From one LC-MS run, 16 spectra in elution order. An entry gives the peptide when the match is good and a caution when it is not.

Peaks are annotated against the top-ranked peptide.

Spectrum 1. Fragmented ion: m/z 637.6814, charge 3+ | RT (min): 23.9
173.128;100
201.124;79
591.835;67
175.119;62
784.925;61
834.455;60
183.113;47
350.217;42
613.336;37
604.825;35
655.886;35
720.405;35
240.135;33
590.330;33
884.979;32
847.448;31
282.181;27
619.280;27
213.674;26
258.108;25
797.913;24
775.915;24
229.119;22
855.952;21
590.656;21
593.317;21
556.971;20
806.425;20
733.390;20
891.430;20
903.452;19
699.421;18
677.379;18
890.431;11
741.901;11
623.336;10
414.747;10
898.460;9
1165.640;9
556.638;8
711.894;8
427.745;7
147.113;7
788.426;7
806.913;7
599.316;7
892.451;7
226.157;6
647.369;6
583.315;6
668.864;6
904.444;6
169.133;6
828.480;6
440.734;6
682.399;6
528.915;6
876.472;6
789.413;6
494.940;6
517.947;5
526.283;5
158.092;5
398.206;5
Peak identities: 175.119 (y1 +R), 699.421 (y6), 350.217 (y6++), 828.480 (y7 +E), 591.835 (y10++ +PKE), 677.379 (y11++ +K(+43.01)), 741.901 (y12++ +E), 806.425 (y13++ +E), 855.952 (y14++ +V), 201.124 (b2 +VT), 158.092 (y1-NH3), 682.399 (y6-NH3), 1165.640 (y10-NH3), 583.315 (y10-NH3++), 668.864 (y11-NH3++), 733.390 (y12-NH3++), 797.913 (y13-NH3++), 847.448 (y14-NH3++), 183.113 (b2-H2O), 282.181 (b3-H2O), 173.128 (a2), 226.157 (internal PK), 229.119 (internal VE), 398.206 (internal EK(+43.01)P)
Matches:
* VTVEEK(+43.01)PKEEPVATRR | 55%
* VTVEEKPK(+43.01)EEPVATRR | 30%

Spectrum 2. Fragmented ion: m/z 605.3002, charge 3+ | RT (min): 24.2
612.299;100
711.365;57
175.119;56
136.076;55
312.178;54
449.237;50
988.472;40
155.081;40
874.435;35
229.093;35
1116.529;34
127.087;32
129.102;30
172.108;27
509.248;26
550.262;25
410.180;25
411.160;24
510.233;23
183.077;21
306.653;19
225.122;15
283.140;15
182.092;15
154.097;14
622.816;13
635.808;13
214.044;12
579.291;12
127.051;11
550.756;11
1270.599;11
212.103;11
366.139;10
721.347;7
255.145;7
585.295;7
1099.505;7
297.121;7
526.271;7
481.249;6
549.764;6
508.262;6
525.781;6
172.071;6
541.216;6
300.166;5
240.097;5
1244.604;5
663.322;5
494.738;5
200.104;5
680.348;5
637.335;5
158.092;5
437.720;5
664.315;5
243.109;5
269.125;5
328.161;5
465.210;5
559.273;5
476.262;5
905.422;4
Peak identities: 175.119 (y1 +R), 312.178 (y2 +H), 449.237 (y3 +H), 225.122 (y3++), 612.299 (y4 +Y), 306.653 (y4++), 711.365 (y5 +V), 874.435 (y6 +Y), 437.720 (y6++), 988.472 (y7 +N), 494.738 (y7++), 1116.529 (y8 +Q), 200.104 (b2 +QA), 158.092 (y1-NH3), 1099.505 (y8-NH3), 550.262 (y8-NH3++), 1270.599 (y9-NH3), 635.808 (y9-NH3++), 182.092 (b2-H2O), 183.077 (b2-NH3), 240.097 (b3-NH3), 297.121 (b4-NH3), 410.180 (b5-H2O), 411.160 (b5-NH3), 509.248 (b6-H2O), 510.233 (b6-NH3), 680.348 (b7-H2O), 172.108 (a2), 172.071 (internal GN), 229.093 (internal GGN), 243.109 (internal QN), 300.166 (internal K(+43.01)Q), 328.161 (internal GGNV), 136.076 (imm Y)
Matches:
* QAGGNVK(+43.01)QNYVYHHR | 90%

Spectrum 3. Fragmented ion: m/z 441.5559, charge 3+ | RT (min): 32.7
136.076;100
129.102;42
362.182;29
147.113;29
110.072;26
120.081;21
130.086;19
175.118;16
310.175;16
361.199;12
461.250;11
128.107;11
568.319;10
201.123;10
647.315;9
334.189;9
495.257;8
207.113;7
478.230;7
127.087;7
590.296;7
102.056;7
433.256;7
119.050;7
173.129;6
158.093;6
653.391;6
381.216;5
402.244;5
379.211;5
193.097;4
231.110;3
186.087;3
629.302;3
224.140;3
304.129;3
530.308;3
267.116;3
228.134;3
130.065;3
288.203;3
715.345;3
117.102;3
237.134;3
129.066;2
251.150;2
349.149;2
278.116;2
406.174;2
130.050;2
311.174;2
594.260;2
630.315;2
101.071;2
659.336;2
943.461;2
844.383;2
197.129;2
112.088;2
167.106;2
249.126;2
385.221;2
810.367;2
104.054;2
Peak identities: 147.113 (y1 +K), 310.175 (y2 +Y), 381.216 (y3 +A), 495.257 (y4 +N), 715.345 (y6 +GY), 844.383 (y7 +E), 943.461 (y8 +V), 379.211 (b3 +QLH), 129.102 (y1-H2O), 130.086 (y1-NH3), 478.230 (y4-NH3), 224.140 (b2-H2O), 361.199 (b3-H2O), 362.182 (b3-NH3), 461.250 (b4-NH3), 590.296 (b5-NH3), 647.315 (b6-NH3), 810.367 (b7-NH3), 101.071 (a1), 158.093 (internal NA-CO), 186.087 (internal NA), 237.134 (internal HV), 251.150 (internal LH), 278.116 (internal YN), 349.149 (internal YNA), 406.174 (internal GYNA), 102.056 (imm E), 110.072 (imm H), 136.076 (imm Y)
Matches:
* QLHVEGYNAYK at M+1 | 99%

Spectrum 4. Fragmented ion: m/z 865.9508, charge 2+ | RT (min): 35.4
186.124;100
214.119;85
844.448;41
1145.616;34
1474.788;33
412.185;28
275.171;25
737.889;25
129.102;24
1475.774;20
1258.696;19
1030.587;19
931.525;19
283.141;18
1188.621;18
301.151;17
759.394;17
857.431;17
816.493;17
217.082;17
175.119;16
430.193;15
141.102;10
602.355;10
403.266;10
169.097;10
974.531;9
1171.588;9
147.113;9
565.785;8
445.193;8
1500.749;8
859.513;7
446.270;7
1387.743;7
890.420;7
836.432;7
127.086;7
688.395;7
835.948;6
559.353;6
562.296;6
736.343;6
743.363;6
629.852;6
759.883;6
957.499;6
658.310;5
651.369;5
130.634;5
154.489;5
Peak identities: no ion series assigned
Matches: no peptide assigned

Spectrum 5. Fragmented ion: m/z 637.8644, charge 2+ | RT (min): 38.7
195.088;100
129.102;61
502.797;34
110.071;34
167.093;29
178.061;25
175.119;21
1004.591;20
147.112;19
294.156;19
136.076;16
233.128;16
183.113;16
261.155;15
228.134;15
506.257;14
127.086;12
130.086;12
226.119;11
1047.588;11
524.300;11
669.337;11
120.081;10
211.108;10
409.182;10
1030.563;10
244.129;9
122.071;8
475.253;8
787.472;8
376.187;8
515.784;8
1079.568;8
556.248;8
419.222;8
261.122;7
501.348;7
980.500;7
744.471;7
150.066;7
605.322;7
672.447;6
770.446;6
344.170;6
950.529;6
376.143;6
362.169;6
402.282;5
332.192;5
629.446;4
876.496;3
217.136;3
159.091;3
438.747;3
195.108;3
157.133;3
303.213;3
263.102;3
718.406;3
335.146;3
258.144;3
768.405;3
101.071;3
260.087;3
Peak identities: 147.112 (y1 +K), 303.213 (y2 +R), 402.282 (y3 +V), 501.348 (y4 +V), 672.447 (y5 +K(+43.01)), 787.472 (y6 +D), 950.529 (y7 +Y), 1047.588 (y8 +P), 524.300 (y8++), 228.134 (b2 +LN), 129.102 (y1-H2O), 130.086 (y1-NH3), 770.446 (y6-NH3), 1030.563 (y8-NH3), 515.784 (y8-NH3++), 211.108 (b2-NH3), 136.076 (imm Y)
Matches:
* LNPYDK(+43.01)VVRK | 90%

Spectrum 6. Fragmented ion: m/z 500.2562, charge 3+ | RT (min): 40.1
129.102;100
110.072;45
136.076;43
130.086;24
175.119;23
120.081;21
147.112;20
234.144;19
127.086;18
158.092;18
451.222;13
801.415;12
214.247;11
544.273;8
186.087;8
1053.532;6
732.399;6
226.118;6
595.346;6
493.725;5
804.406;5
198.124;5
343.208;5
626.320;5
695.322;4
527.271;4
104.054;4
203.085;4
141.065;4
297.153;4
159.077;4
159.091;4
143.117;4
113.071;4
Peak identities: 147.112 (y1 +K), 234.144 (y2 +S), 595.346 (y5 +TFL), 732.399 (y6 +H), 1053.532 (y9 +SYA), 527.271 (y9++), 695.322 (b6), 129.102 (y1-H2O), 130.086 (y1-NH3), 226.118 (b2-NH3), 113.071 (b2-H2O++), 297.153 (b3-NH3), 493.725 (b9-H2O++), 158.092 (internal NA-CO), 186.087 (internal NA), 203.085 (internal AM), 104.054 (imm M), 110.072 (imm H), 120.081 (imm F), 136.076 (imm Y)
Matches:
* KNAMSYAHTFLSK at M+1 | 99%

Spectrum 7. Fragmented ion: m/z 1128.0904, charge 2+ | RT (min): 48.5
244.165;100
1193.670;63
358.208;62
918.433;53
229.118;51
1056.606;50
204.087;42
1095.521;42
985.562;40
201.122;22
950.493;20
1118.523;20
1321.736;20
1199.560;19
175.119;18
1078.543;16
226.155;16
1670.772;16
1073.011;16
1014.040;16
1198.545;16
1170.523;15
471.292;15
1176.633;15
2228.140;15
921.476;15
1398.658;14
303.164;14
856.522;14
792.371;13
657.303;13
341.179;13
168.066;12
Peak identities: 244.165 (y2 +PK), 358.208 (y3 +N), 471.292 (y4 +I), 856.522 (y8), 985.562 (y9 +E), 1056.606 (y10 +A), 1193.670 (y11 +H), 1321.736 (y12 +Q), 229.118 (b2 +VE), 657.303 (b6), 1198.545 (b10), 1398.658 (b12 +AE), 1670.772 (b15 +SGK), 226.155 (y2-H2O), 341.179 (y3-NH3), 1176.633 (y11-NH3), 201.122 (a2)
Matches:
* VEGQWGYIQHAESGKIINPK at M+1 | 98%

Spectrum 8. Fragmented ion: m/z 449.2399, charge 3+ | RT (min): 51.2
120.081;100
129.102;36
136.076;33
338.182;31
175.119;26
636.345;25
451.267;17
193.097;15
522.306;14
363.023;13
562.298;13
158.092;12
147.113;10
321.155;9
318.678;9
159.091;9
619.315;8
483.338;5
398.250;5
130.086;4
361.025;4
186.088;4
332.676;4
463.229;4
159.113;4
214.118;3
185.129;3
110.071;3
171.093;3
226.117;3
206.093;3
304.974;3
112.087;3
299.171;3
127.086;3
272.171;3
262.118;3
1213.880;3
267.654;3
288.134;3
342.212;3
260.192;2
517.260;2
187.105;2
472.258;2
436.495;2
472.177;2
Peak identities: 175.119 (y1 +R), 338.182 (y2 +Y), 451.267 (y3 +I), 522.306 (y4 +A), 636.345 (y5 +N), 318.678 (y5++), 463.229 (b4), 562.298 (b5 +V), 158.092 (y1-NH3), 321.155 (y2-NH3), 619.315 (y5-NH3), 193.097 (a2), 185.129 (internal AI), 186.088 (internal NA), 214.118 (internal NV), 262.118 (internal FN), 299.171 (internal NAI), 342.212 (internal KNV), 112.087 (imm R-NH3), 120.081 (imm F), 136.076 (imm Y)
Matches:
* GYKNVFNAIYR at M+1 | 99%

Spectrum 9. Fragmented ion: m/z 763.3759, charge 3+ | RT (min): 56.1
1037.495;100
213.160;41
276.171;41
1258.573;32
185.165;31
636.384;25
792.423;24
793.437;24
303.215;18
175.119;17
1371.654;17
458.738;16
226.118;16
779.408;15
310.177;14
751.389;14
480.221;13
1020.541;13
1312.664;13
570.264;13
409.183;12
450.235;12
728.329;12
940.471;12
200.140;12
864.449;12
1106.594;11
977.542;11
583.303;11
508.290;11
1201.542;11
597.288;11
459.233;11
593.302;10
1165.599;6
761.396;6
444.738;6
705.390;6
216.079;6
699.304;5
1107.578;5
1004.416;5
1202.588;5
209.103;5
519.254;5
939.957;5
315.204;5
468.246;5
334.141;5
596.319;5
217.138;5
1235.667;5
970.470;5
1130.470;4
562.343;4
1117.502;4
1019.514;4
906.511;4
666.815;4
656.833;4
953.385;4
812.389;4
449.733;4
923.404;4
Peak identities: 636.384 (y5), 1201.542 (y10), 1258.573 (y11 +G), 1371.654 (y12 +L), 939.957 (y17++), 409.183 (b4), 480.221 (b5 +A), 593.302 (b6 +L), 779.408 (b8 +VS), 458.738 (b9++ +H), 310.177 (y5-NH3++), 761.396 (b8-H2O), 449.733 (b9-H2O++), 450.235 (b9-H2O++ M+1)
Matches:
* DGVHALVSHLGYGDDDYRIGK at M+1 | 90%

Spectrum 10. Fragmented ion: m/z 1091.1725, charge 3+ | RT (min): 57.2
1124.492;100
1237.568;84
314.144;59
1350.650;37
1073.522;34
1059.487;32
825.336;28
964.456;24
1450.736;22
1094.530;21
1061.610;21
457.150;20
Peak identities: 964.456 (y10), 1124.492 (y11 +C(+57.02)), 1237.568 (y12 +I), 1350.650 (y13 +I), 1073.522 (b20++), 457.150 (b5-H2O)
Matches:
* EGAGC(+57.02)GETVFANDQKQQVIIC(+57.02)DDSTGTLAGK at M+2 | 35%
* EGAGC(+57.02)GETVFAN(+0.98)DQKQQVIIC(+57.02)DDSTGTLAGK at M+1 | 10%

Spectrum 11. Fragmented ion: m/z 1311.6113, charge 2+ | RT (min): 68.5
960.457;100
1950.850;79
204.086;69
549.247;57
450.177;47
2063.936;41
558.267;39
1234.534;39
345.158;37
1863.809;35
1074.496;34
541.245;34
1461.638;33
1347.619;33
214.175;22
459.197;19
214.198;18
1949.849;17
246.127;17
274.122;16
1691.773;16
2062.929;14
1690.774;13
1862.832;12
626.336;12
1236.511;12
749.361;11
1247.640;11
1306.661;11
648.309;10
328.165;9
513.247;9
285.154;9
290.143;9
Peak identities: 290.143 (y2 +DR), 450.177 (y3 +C(+57.02)), 549.247 (y4 +V), 648.309 (y5 +V), 749.361 (y6 +T), 960.457 (y8 +PN), 1074.496 (y9 +N), 1234.534 (y10 +C(+57.02)), 1347.619 (y11 +L), 1461.638 (y12 +N), 1690.774 (y14 +TQ), 1862.832 (y16 +GD), 1949.849 (y17 +S), 2062.929 (y18 +L), 274.122 (b2 +C(+57.02)L), 345.158 (b3 +A), 459.197 (b4 +N), 558.267 (b5 +V), 541.245 (b5-NH3), 246.127 (a2), 285.154 (internal ANV), 1691.773 (y14 M+1), 1950.850 (y17 M+1), 2063.936 (y18 M+1)
Matches:
* C(+57.02)LANVLSGDTQNLC(+57.02)NPNTVVC(+57.02)DR at M+2 | 98%

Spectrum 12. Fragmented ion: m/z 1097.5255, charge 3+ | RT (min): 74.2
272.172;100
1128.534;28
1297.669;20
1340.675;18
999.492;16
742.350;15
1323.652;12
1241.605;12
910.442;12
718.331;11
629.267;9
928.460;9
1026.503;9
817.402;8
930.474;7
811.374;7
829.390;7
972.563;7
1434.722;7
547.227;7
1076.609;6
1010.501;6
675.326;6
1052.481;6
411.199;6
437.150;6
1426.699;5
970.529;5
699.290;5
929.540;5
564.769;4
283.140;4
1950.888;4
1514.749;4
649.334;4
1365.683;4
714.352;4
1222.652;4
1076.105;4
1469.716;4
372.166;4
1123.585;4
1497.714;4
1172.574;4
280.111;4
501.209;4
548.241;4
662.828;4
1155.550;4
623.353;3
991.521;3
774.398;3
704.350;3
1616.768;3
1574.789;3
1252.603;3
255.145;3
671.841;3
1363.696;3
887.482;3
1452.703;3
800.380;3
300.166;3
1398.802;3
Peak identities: 272.172 (y2 +PR), 547.227 (y4 +C(+57.02)D), 718.331 (y5 +K(+43.01)), 817.402 (y6 +V), 930.474 (y7 +L), 1172.574 (y9 +NQ), 1340.675 (y11 +PA), 1469.716 (y12 +E), 1616.768 (y13 +F), 372.166 (b3 +AYH), 501.209 (b4 +E), 629.267 (b5 +Q), 742.350 (b6 +L), 829.390 (b7 +S), 928.460 (b8 +V), 999.492 (b9 +A), 1128.534 (b10 +E), 564.769 (b10++), 1241.605 (b11 +I), 671.841 (b12++ +T), 1514.749 (b14 +TA), 1950.888 (b17 +C(+57.02)FE), 1452.703 (b25++), 255.145 (y2-NH3), 800.380 (y6-NH3), 1155.550 (y9-NH3), 1323.652 (y11-NH3), 811.374 (b7-H2O), 910.442 (b8-H2O), 662.828 (b12-H2O++), 1426.699 (b13-NH3), 1497.714 (b14-NH3), 714.352 (a6), 283.140 (internal PAN), 411.199 (internal PANQ), 437.150 (internal C(+57.02)FE), 623.353 (internal PANQLV)
Matches:
* AYHEQLSVAEITTAC(+57.02)FEPANQLVK(+43.01)C(+57.02)DPR | 90%

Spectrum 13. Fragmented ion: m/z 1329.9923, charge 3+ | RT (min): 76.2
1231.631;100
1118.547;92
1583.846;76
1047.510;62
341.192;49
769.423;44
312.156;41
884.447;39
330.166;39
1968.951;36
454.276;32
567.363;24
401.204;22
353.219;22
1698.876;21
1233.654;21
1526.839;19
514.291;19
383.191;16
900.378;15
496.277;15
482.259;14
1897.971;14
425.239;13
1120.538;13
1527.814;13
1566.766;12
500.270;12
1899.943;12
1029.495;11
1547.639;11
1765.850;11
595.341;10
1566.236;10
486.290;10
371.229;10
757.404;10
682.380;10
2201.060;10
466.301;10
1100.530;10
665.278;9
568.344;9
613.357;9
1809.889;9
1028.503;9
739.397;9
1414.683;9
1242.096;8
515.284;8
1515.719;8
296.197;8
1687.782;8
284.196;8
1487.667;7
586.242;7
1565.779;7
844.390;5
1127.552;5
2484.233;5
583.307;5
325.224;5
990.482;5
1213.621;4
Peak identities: no ion series assigned
Matches: none found

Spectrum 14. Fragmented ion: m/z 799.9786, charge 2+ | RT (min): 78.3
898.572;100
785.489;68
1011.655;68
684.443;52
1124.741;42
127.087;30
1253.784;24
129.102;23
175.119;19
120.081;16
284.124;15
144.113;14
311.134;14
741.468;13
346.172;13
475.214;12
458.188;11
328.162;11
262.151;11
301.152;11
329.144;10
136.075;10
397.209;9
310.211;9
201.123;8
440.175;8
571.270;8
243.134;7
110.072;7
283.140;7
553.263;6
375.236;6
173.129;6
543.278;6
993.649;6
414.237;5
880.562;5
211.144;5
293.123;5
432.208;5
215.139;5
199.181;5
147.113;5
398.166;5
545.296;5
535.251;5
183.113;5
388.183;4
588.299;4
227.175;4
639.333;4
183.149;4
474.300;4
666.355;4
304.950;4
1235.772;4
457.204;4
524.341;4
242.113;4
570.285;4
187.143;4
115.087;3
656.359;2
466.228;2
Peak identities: 175.119 (y1 +R), 262.151 (y2 +S), 375.236 (y3 +I), 474.300 (y4 +V), 684.443 (y6 +PI), 785.489 (y7 +T), 898.572 (y8 +L), 1011.655 (y9 +L), 1124.741 (y10 +L), 1253.784 (y11 +E), 346.172 (b3 +SSK(+43.01)), 475.214 (b4 +E), 588.299 (b5 +L), 880.562 (y8-H2O), 993.649 (y9-H2O), 1235.772 (y11-H2O), 328.162 (b3-H2O), 329.144 (b3-NH3), 457.204 (b4-H2O), 458.188 (b4-NH3), 570.285 (b5-H2O), 571.270 (b5-NH3), 173.129 (internal IS-CO), 183.113 (internal IS-H2O), 183.149 (internal PI-CO), 187.143 (internal LT-CO), 199.181 (internal LL-CO), 201.123 (internal IS), 211.144 (internal PI), 215.139 (internal LT), 227.175 (internal LL), 243.134 (internal EL), 283.140 (internal K(+43.01)E-H2O), 301.152 (internal K(+43.01)E), 310.211 (internal PIV), 388.183 (internal SK(+43.01)E), 414.237 (internal K(+43.01)EL)
Matches:
* SSK(+43.01)ELLLTPIVISR | 90%

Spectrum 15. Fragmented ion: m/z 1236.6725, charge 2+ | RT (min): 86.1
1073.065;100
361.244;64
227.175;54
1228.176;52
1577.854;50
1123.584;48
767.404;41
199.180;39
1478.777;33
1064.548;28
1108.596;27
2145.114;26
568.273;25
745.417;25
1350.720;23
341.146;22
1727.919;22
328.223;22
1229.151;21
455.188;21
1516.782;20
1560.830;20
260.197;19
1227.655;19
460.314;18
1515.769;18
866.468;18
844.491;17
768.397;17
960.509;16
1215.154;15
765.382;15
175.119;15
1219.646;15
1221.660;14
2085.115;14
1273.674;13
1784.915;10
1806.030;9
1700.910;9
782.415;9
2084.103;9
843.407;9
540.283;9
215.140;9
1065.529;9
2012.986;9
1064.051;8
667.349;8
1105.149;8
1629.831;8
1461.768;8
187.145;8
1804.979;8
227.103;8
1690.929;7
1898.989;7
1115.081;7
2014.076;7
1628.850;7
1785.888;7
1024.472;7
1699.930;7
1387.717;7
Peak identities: 260.197 (y2 +LK), 361.244 (y3 +T), 460.314 (y4 +V), 745.417 (y7 +GNN), 844.491 (y8 +V), 1108.596 (y10 +E(+21.98)I), 1350.720 (y12 +EI), 1478.777 (y13 +Q), 1577.854 (y14 +V), 1690.929 (y15 +I), 1804.979 (y16 +N), 2145.114 (y19 +PEN), 1073.065 (y19++), 1123.584 (y20++ +T), 227.175 (b2 +LL), 328.223 (b3 +T), 782.415 (b7), 1515.769 (b13), 1628.850 (b14 +I), 1727.919 (b15 +V), 1784.915 (b16 +G), 1898.989 (b17 +N), 667.349 (y12-NH3++), 1461.768 (y13-NH3), 1560.830 (y14-NH3), 1064.051 (y19-H2O++), 1064.548 (y19-NH3++), 1115.081 (y20-NH3++), 765.382 (b7-NH3), 199.180 (a2), 1699.930 (a15), 1227.655 (p-H2O++), 187.145 (internal LT-CO), 215.140 (internal LT), 227.103 (internal PE), 341.146 (internal PEN), 455.188 (internal PENN), 568.273 (internal PENNI), 1516.782 (b13 M+1)
Matches:
* LLTPENNIVQEIEIVGNNVTLK + a sodium ion in place of a proton (+21.982 Da) (site open) | 90%

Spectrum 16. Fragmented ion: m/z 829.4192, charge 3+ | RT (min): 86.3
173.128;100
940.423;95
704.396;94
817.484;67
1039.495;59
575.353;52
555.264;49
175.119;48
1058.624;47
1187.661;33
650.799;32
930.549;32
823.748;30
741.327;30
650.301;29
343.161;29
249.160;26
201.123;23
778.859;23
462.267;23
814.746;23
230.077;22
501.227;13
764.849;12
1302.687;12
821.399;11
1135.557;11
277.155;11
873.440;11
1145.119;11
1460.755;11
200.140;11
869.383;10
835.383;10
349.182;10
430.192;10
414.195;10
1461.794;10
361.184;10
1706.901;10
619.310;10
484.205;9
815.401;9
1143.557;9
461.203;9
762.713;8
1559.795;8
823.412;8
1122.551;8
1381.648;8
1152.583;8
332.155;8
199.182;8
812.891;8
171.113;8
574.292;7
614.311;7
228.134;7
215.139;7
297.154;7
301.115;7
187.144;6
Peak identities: no ion series assigned
Matches: none found

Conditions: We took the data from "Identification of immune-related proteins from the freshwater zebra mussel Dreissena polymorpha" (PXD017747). The specimen is from Dreissena polymorpha. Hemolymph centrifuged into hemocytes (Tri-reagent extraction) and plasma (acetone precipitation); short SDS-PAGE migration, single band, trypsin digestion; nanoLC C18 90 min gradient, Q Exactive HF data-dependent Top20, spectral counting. Protease used: trypsin. The instrument was Q Exactive HF.